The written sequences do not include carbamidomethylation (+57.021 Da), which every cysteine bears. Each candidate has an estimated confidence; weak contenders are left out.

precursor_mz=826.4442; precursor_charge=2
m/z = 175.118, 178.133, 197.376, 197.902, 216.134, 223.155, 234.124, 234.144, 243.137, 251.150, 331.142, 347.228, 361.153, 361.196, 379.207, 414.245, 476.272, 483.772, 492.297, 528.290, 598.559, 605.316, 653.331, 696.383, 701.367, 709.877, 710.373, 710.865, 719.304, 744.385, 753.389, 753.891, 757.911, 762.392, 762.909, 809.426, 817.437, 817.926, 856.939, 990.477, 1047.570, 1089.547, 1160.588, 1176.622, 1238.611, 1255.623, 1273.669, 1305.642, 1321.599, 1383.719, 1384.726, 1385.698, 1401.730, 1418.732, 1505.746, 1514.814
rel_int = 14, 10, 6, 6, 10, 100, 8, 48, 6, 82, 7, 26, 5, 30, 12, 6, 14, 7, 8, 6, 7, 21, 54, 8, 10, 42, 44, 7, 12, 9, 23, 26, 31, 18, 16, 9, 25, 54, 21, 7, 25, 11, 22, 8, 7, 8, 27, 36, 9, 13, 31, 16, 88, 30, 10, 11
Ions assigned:
216.134 y2-H2O
223.155 a2
234.144 y2
251.150 b2
347.228 y3
361.196 b3-H2O
379.207 b3
476.272 y4
492.297 b4
605.316 y5
653.331 b11^2
701.367 y12^2
709.877 b12^2
710.373 b12^2 M+1
744.385 b13-H2O^2
753.389 b13^2
753.891 b13^2 M+1
757.911 y13^2
817.437 prec-H2O^2
817.926 prec-NH3^2
990.477 y8
1047.570 b9
1089.547 y9
1160.588 y10
1176.622 b10
1273.669 y11
1305.642 b11
1383.719 y12-H2O
1401.730 y12
1418.732 b12
1505.746 b13
1514.814 y13
Top candidate: HIQLAVRNDEELSK
Confidence: 0.99
Modified residues: none
Precursor mass error: +3.0 ppm
Intensity explained: 79%
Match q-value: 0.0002
Observed mass: 1650.874 Da
Residues whose order the peaks leave open: R7-D9

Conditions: The biological source of the sample is Nicotiana benthamiana. Recorded for this sample: material: leaf; treatment: AZD-8055 (TOR inhibitor); dose: 10 µM. Digestion of the proteins employed trypsin. Fragment spectra were generated by HCD and measured on Q Exactive.